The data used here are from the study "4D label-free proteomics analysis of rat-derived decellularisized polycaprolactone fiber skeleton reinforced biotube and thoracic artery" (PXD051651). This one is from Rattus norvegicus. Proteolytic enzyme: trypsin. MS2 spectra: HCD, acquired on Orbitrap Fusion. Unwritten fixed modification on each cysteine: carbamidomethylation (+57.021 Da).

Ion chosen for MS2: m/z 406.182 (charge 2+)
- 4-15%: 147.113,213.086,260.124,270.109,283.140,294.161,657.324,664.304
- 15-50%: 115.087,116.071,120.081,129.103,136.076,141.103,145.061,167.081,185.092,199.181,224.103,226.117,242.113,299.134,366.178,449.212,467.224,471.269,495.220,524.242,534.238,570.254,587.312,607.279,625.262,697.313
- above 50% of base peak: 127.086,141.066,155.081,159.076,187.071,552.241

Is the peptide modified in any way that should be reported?
Nope.

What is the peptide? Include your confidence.
GPSGAPGPDG
Conf.: 95%

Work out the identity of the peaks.
570.25 is y7, 155.08 is b2, 242.11 is b3, 299.13 is b4, 467.22 is b6, 524.24 is b7, 270.11 is y3-H2O, 495.22 is y6-H2O, 552.24 is y7-H2O, 224.10 is b3-H2O, 449.21 is b6-H2O, 127.09 is a2, 226.12 is internal GAP, 283.14 is internal GAPG

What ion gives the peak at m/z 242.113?
The annotation at m/z 242.113 is b3, which stands for the first 3 residues (GPS), charge 1+.

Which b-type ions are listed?
b2, b3, b4, b6 and b7.